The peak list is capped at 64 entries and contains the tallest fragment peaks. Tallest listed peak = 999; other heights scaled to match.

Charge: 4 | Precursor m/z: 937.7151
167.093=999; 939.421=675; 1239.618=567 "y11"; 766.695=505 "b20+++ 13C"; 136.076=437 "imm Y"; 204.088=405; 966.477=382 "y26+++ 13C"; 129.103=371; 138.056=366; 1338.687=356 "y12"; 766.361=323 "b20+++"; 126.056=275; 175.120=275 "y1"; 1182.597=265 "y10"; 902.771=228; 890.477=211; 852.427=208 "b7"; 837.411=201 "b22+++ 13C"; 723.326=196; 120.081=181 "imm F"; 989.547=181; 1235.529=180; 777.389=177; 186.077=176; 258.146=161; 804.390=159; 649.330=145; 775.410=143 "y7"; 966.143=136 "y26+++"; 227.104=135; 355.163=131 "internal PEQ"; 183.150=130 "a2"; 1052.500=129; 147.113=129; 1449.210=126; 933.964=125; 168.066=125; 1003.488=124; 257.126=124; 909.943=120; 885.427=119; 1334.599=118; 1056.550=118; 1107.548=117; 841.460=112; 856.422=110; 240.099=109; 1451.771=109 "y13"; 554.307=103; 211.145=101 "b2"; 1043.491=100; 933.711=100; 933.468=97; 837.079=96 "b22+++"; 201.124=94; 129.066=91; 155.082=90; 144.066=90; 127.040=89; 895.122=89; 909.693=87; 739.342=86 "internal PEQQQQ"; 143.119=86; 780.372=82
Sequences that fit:
1. LPEQQQQPGSQGQEH(cam)ETTVHIVGPFYSVQSAQR	0.15
2. LPEQQQQPGSQGQEHETTVH(cam)IVGPFYSVQSAQR	0.15

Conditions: The sample was sourced from Bombyx mori. The sample: extract: HILIC glycopeptide enrichment, trypsin in-solution digest. The proteins had been digested by trypsin. Instrument: Q Exactive HF (fragmentation by HCD).